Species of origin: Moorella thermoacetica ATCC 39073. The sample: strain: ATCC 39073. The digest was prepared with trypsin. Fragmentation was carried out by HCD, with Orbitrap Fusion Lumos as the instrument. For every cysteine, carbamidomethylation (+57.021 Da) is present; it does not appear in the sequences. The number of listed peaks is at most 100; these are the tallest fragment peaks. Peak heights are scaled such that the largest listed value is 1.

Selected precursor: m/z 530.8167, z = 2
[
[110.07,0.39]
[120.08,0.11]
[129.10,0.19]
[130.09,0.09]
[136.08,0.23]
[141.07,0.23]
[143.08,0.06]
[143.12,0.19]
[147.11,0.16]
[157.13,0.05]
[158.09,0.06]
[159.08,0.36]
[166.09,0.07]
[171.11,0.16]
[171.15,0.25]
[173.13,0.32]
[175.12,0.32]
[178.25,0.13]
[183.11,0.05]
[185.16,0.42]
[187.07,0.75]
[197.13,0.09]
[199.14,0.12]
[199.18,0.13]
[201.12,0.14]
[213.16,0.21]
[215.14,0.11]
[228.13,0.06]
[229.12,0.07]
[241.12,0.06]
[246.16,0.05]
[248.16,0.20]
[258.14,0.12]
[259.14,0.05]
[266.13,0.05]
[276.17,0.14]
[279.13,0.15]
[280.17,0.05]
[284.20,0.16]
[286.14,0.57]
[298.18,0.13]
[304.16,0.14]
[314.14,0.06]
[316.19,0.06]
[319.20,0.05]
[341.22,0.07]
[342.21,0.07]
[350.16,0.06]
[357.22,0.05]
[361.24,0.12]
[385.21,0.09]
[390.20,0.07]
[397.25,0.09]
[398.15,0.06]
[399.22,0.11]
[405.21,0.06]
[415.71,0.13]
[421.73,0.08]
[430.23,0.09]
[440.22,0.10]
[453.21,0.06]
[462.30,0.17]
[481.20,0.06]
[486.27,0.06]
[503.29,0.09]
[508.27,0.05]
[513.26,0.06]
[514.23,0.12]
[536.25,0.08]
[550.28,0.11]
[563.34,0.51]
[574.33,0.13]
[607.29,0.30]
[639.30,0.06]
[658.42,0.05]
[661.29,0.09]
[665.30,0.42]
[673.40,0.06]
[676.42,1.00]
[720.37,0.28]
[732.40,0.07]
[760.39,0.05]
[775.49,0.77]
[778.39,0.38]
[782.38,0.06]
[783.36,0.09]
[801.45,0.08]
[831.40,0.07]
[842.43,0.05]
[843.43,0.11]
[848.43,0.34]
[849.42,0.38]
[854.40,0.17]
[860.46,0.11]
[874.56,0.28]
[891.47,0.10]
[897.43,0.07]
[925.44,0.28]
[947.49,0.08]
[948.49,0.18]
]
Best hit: GEVVITTLTK [99%]
Mods: none
Elemental formula: C47H85N11O16
Calculated mass: 1059.6176 Da
Bonds covered: 8 of 9
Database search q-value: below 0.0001
Neutral mass: 1059.619 Da
What each peak is: [(147.11, "y1+"), (248.16, "y2+"), (361.24, "y3+"), (462.30, "y4+"), (563.34, "y5+"), (676.42, "y6+"), (775.49, "y7+"), (874.56, "y8+"), (187.07, "b2+"), (286.14, "b3+"), (385.21, "b4+"), (129.10, "y1-H2O+"), (130.09, "y1-NH3+"), (658.42, "y6-H2O+"), (159.08, "a2+"), (258.14, "a3+"), (357.22, "a4+"), (298.18, "int(ITT-H2O)"), (316.19, "int(ITT)")]
Looks chimeric with: IVQIAMETR [z=2] - y1+ 175.12, b2+ 213.16, y2+ 276.17, b3+ 341.22, y3+ 405.21, y4+ 536.25, y5+ 607.29, y6+ 720.37, y7+ 848.43, y8+ 947.49